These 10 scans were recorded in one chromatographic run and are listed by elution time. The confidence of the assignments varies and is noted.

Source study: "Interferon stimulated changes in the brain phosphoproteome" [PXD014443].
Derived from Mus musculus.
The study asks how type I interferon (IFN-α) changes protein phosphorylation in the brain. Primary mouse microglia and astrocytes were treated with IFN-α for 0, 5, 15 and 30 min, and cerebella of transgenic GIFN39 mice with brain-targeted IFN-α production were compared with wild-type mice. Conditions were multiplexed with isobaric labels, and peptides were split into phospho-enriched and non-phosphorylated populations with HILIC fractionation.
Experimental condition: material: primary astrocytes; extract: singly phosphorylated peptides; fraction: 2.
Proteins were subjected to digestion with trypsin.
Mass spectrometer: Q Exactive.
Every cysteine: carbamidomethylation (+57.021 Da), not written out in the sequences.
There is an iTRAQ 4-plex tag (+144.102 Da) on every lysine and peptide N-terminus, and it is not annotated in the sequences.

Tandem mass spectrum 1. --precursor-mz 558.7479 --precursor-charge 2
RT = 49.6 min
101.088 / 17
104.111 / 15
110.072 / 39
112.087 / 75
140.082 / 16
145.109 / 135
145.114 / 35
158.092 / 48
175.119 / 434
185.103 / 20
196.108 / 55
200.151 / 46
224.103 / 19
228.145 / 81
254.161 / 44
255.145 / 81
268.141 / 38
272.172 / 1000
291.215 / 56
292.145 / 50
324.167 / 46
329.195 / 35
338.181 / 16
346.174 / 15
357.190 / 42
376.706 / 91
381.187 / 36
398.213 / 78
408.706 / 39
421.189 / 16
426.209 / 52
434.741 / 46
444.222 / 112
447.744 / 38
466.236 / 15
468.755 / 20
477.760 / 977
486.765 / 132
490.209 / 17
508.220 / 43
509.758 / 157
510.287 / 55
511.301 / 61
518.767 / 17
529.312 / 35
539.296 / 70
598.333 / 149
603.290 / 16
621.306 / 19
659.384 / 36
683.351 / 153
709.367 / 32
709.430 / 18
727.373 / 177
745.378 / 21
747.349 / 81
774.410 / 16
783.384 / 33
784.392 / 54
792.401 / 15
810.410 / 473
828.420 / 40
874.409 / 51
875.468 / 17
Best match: M(ox)ESLGS(ph)PR
Confidence in the match: high
Mods: oxidation on M1 and phosphorylation on S6
Share of listed intensity explained: 47%
Measured neutral mass: 1115.481 Da
Matched peaks:
y1: 175.119
y2: 272.172
b1: 292.145
b2: 421.189
b3: 508.220
b4: 621.306
y1-NH3: 158.092
y2-H2O: 254.161
y2-NH3: 255.145
y4-H3PO4: 398.213
y5-H3PO4: 511.301
y6-H3PO4: 598.333
y7-H3PO4: 727.373
b2-CH4SO: 357.190
b3-CH4SO: 444.222
b3-H2O: 490.209
b4-H2O: 603.290
b6-H3PO4: 747.349
precursor-H3PO4++: 509.758
Imm-R-NH3: 112.087
whole tag: 145.109

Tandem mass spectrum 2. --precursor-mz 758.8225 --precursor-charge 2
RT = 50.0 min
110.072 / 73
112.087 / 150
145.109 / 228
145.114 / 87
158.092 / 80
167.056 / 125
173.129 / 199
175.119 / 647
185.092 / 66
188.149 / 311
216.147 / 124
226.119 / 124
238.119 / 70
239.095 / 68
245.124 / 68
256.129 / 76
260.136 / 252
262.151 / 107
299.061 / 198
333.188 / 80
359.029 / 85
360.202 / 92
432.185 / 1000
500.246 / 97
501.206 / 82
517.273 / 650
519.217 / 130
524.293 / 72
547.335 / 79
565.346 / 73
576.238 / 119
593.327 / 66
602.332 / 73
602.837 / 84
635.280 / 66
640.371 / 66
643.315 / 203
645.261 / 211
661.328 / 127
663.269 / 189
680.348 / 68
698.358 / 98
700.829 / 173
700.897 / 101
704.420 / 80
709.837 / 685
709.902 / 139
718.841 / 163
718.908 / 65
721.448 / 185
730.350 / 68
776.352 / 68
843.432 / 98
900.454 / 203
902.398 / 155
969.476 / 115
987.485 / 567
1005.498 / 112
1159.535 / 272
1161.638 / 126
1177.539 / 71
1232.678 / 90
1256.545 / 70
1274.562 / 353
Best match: DGDSGSLGS(ph)PSASR
Confidence in the match: high
Mods: phosphorylation on S9
Share of listed intensity explained: 61%
Measured neutral mass: 1515.630 Da
Matched peaks:
y1: 175.119
y2: 262.151
y3: 333.188
y5: 517.273
b1: 260.136
b3: 432.185
b4: 519.217
b5: 576.238
b6: 663.269
b7: 776.352
y1-NH3: 158.092
y2-NH3: 245.124
y5-NH3: 500.246
y7-H3PO4: 643.315
y9-H3PO4: 843.432
y10-H3PO4: 900.454
y11-H3PO4: 987.485
y13-H3PO4: 1159.535
b4-H2O: 501.206
b6-H2O: 645.261
b9-H3PO4: 902.398
a6: 635.280
precursor-H3PO4++: 709.837
internal PS: 185.092
internal PSA-H2O: 238.119
internal PSA: 256.129
Imm-R-NH3: 112.087
whole tag: 145.109

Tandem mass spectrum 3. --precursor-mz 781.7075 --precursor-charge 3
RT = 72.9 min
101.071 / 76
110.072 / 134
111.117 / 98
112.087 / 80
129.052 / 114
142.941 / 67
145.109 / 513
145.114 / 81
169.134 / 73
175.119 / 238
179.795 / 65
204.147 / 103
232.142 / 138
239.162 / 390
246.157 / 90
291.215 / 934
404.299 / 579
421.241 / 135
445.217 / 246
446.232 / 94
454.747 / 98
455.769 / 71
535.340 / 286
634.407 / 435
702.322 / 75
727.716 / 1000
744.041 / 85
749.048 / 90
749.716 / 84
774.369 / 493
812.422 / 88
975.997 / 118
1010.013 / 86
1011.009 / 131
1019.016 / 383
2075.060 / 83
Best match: SSGS(ph)LGHRPSQEM(ox)DVMLK
Confidence in the match: low
Could also be: SS(ph)GSLGHRPSQEM(ox)DVMLK (very low)
The fragments leave the site open.
Measured neutral mass: 2342.101 Da
Matched peaks, assuming the first:
y1: 291.215
y2: 404.299
y3: 535.340
y4: 634.407
b1: 232.142
b4-H3PO4: 445.217
b8-H3PO4++: 454.747
a1: 204.147
precursor-H3PO4+++: 749.048
Imm-Q: 101.071
Imm-H: 110.072
Imm-R-NH3: 112.087
whole tag: 145.109

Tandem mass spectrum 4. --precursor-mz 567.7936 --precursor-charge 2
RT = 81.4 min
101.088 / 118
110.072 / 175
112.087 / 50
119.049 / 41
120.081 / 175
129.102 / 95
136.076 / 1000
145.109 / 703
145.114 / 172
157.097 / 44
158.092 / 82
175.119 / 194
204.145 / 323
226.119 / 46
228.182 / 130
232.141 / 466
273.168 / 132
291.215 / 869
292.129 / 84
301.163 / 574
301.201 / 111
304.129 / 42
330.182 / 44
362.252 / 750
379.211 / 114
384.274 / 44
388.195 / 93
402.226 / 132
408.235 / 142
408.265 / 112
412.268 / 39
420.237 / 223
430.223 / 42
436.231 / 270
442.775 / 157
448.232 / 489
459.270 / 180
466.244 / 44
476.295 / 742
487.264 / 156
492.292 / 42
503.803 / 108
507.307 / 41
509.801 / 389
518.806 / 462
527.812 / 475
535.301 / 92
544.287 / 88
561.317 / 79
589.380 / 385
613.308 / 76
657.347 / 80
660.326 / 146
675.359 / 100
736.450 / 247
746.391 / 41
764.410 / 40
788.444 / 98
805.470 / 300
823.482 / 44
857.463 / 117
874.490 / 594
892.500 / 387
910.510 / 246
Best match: SS(ph)FLNAK
Confidence in the match: fairly high
Mods: phosphorylation on S2
Share of listed intensity explained: 49%
Measured neutral mass: 1133.573 Da
Matched peaks:
y1: 291.215
y2: 362.252
y3: 476.295
y4: 589.380
y5: 736.450
b1: 232.141
y3-NH3: 459.270
y6-H3PO4: 805.470
b2-H3PO4: 301.163
b3-H3PO4: 448.232
b4-H3PO4: 561.317
b5-H3PO4: 675.359
b6-H3PO4: 746.391
a1: 204.145
precursor-H3PO4++: 518.806
Imm-F: 120.081
whole tag: 145.109

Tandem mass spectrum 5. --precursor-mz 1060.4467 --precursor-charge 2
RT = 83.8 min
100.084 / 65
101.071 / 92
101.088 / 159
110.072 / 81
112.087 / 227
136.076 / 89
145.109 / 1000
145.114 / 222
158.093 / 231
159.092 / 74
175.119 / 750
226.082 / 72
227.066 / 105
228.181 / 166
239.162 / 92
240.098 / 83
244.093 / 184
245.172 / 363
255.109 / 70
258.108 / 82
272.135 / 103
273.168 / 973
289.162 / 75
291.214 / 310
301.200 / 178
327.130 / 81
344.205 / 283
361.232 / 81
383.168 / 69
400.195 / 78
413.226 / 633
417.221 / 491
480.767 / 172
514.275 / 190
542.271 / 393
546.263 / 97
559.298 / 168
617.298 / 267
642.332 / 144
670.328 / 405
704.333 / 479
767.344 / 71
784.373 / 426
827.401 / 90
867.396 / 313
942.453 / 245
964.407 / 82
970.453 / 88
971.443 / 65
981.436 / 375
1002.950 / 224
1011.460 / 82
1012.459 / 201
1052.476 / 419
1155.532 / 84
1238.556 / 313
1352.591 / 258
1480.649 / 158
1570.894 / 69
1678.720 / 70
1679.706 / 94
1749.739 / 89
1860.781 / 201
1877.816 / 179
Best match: QAS(ph)EQNWANYSAEQNR
Confidence in the match: high
Mods: phosphorylation on S3
Share of listed intensity explained: 71%
Measured neutral mass: 2118.879 Da
Matched peaks:
y1: 175.119
y2: 289.162
y3: 417.221
y4: 546.263
y5: 617.298
y6: 704.333
y7: 867.396
y8: 981.436
y9: 1052.476
y10: 1238.556
y11: 1352.591
y12: 1480.649
b1: 273.168
b2: 344.205
y1-NH3: 158.093
y2-NH3: 272.135
y3-NH3: 400.195
y8-NH3: 964.407
y14-H3PO4: 1678.720
b3-H3PO4: 413.226
b4-H3PO4: 542.271
b5-H3PO4: 670.328
b6-H3PO4: 784.373
b7-H3PO4: 970.453
b9-H3PO4: 1155.532
a1: 245.172
precursor-H3PO4++: 1011.460
internal EQ-H2O: 240.098
internal EQ: 258.108
Imm-Q: 101.071
Imm-R-NH3: 112.087
Imm-Y: 136.076
Imm-W: 159.092
whole tag: 145.109

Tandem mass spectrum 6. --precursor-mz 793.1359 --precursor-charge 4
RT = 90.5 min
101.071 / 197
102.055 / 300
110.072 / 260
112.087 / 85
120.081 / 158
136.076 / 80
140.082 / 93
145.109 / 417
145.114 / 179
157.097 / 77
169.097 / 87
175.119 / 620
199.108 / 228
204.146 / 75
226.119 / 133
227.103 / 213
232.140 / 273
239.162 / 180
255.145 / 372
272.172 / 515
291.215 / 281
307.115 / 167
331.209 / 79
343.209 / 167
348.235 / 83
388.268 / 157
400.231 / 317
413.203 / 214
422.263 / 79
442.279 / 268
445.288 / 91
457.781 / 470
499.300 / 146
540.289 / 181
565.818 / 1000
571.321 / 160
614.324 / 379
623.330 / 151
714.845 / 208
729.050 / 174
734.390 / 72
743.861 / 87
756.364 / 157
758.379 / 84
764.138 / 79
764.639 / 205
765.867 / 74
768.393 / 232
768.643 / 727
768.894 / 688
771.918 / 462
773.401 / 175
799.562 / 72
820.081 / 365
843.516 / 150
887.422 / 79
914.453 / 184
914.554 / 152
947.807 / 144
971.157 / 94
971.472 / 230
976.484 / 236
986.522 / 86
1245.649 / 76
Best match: SVS(ph)VDSGEQREAGTPSLDSEAKEVAPR
Confidence in the match: high
Mods: phosphorylation on S3
Share of listed intensity explained: 70%
Measured neutral mass: 3168.514 Da
Matched peaks:
y1: 175.119
y2: 272.172
y3: 343.209
y4: 442.279
y5: 571.321
y6: 843.516
y6++: 422.263
y7: 914.554
y7++: 457.781
y9++: 565.818
y10: 1245.649
y10++: 623.330
y13++: 771.918
y19+++: 729.050
y22+++: 820.081
b1: 232.140
b2: 331.209
y2-NH3: 255.145
b3-H3PO4: 400.231
b4-H3PO4: 499.300
b5-H3PO4: 614.324
b7-H3PO4: 758.379
b8-H3PO4: 887.422
b13-H3PO4++: 714.845
b18-H3PO4++: 971.472
a1: 204.146
precursor-H3PO4++++: 768.643
internal AP: 169.097
internal TP: 199.108
internal PSLD: 413.203
Imm-Q: 101.071
Imm-E: 102.055
Imm-R-NH3: 112.087
whole tag: 145.109
precursor-H3PO4++++ M+1: 768.894

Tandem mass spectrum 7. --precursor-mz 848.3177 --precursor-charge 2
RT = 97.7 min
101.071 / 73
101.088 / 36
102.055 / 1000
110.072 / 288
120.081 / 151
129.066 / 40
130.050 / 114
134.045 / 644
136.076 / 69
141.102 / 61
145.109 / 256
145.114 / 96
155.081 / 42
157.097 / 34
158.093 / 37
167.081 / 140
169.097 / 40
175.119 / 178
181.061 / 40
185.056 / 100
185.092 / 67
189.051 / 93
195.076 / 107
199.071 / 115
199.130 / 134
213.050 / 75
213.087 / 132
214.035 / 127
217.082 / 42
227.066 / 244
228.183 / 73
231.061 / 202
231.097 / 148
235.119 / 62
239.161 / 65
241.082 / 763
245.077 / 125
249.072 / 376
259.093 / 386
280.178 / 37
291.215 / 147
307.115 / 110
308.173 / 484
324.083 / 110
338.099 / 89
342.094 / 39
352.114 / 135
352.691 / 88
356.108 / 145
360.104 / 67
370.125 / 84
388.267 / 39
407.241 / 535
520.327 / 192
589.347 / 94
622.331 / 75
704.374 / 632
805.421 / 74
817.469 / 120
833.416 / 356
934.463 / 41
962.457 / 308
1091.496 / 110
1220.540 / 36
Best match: YVIS(ph)DEEEEEDD
Confidence in the match: high
Mods: phosphorylation on S4
Share of listed intensity explained: 49%
Measured neutral mass: 1694.621 Da
Matched peaks:
y1: 134.045
y2: 249.072
b1: 308.173
b2: 407.241
b3: 520.327
y2-H2O: 231.061
y3-H2O: 360.104
b4-H3PO4: 589.347
b5-H3PO4: 704.374
b6-H3PO4: 833.416
b7-H3PO4: 962.457
b8-H3PO4: 1091.496
b9-H3PO4: 1220.540
a1: 280.178
Imm-E: 102.055
Imm-Y: 136.076
whole tag: 145.109

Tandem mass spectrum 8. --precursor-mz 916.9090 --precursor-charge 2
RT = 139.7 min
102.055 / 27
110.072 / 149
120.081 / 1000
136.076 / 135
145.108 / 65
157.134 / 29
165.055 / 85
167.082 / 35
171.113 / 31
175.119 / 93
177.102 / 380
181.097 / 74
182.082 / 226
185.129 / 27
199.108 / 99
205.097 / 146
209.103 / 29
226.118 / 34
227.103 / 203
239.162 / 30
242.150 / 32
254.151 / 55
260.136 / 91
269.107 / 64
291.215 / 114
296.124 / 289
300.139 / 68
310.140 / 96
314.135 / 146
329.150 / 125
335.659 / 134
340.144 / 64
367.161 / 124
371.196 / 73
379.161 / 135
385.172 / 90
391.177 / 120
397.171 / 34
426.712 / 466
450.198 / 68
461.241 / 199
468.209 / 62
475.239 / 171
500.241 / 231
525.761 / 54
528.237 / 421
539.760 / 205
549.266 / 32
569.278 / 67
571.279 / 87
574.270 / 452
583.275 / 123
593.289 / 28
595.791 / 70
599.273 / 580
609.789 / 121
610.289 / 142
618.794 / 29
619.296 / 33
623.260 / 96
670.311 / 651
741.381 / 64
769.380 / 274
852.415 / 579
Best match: DMHAAVT(ph)PESAIGFY
Confidence in the match: high
Mods: phosphorylation on T7
Share of listed intensity explained: 75%
Measured neutral mass: 1831.803 Da
Matched peaks:
y1: 182.082
y2: 329.150
b1: 260.136
b2: 391.177
b3: 528.237
b4: 599.273
b5: 670.311
b6: 769.380
b7-H3PO4: 852.415
b7-H3PO4++: 426.712
b8-H3PO4++: 475.239
b9-H3PO4++: 539.760
b10-H3PO4++: 583.275
b10-H2O++: 623.260
b11-H3PO4++: 618.794
a3: 500.241
a4: 571.279
a6: 741.381
internal AI-CO: 157.134
internal AV: 171.113
internal GF-CO: 177.102
internal AI: 185.129
internal PE-CO: 199.108
internal GF: 205.097
internal HA: 209.103
internal PE: 227.103
internal AAV: 242.150
internal MH: 269.107
internal PES-H2O: 296.124
internal PES: 314.135
internal MHA: 340.144
internal PESA: 385.172
Imm-E: 102.055
Imm-H: 110.072
Imm-F: 120.081
Imm-Y: 136.076
whole tag: 145.108
b11-H3PO4++ M+1: 619.296

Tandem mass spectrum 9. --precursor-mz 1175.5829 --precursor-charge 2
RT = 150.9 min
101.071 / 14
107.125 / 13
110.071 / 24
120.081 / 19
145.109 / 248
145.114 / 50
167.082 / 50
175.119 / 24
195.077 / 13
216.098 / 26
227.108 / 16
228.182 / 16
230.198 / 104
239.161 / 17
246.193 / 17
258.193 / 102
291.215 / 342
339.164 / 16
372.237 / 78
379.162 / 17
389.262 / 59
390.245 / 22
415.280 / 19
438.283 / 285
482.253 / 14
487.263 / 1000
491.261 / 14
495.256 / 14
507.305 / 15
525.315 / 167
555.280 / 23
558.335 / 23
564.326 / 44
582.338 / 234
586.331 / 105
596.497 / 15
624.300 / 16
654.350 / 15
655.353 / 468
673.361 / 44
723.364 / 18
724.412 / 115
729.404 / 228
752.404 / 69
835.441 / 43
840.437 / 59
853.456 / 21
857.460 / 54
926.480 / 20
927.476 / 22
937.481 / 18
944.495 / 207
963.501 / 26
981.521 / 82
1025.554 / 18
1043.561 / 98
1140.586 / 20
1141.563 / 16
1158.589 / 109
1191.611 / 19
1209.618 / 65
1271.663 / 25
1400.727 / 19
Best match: LGGDVSPT(ph)QIDVSQFGSFK
Confidence in the match: low
Could also be: LGGDVS(ph)PTQIDVSQFGSFK (low)
The fragments leave the site open.
Measured neutral mass: 2349.151 Da
Matched peaks, assuming the first:
y1: 291.215
y2: 438.283
y3: 525.315
y4: 582.338
y5: 729.404
y6: 857.460
y7: 944.495
y8: 1043.561
y9: 1158.589
y10: 1271.663
b1: 258.193
b3: 372.237
b4: 487.263
b5: 586.331
b6: 673.361
y3-H2O: 507.305
y4-H2O: 564.326
y6-NH3: 840.437
y7-H2O: 926.480
y7-NH3: 927.476
y8-H2O: 1025.554
y9-H2O: 1140.586
y9-NH3: 1141.563
b6-H2O: 655.353
b7-H2O: 752.404
b8-H3PO4: 853.456
b9-H3PO4: 981.521
b11-H3PO4: 1209.618
a1: 230.198
a5: 558.335
internal SQ: 216.098
Imm-Q: 101.071
Imm-F: 120.081
whole tag: 145.109

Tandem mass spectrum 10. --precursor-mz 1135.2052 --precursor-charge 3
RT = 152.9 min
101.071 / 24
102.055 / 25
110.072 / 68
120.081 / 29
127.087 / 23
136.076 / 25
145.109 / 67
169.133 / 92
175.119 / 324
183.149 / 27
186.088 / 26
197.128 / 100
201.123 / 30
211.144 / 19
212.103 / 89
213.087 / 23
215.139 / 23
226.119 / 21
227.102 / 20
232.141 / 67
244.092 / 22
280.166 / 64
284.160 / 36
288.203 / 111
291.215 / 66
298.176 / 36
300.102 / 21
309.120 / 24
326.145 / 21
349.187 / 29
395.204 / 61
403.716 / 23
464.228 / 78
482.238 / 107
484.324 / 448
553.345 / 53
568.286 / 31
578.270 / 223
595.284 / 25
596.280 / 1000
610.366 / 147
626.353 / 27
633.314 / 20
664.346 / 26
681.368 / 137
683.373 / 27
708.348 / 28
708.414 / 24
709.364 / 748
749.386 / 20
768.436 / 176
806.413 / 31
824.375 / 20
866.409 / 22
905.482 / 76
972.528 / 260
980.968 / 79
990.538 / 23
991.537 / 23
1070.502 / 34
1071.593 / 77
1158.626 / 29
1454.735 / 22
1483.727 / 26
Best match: SYSNIPVTSLQGMNEGPNNSVGFSAGS(ph)PVLR
Confidence in the match: high
Mods: phosphorylation on S27
Share of listed intensity explained: 88%
Measured neutral mass: 3402.594 Da
Matched peaks:
y1: 175.119
y2: 288.203
y4: 484.324
y6: 708.348
y8: 866.409
y10: 1070.502
b1: 232.141
b2: 395.204
b3: 482.238
b4: 596.280
b5: 709.364
b6: 806.413
b7: 905.482
y5-H3PO4: 553.345
y5-H2O: 633.314
y6-H3PO4: 610.366
y8-H3PO4: 768.436
y10-H3PO4: 972.528
y11-H3PO4: 1071.593
y12-H3PO4: 1158.626
b3-H2O: 464.228
b4-H2O: 578.270
a4: 568.286
a5: 681.368
internal PV-CO: 169.133
internal IP-CO: 183.149
internal QG: 186.088
internal PV: 197.128
internal VT: 201.123
internal IP: 211.144
internal PN: 212.103
internal NE: 244.092
internal PVT-H2O: 280.166
internal PVT: 298.176
internal PNN: 326.145
internal PVTSLQ: 626.353
Imm-Q: 101.071
Imm-E: 102.055
Imm-F: 120.081
Imm-Y: 136.076
whole tag: 145.109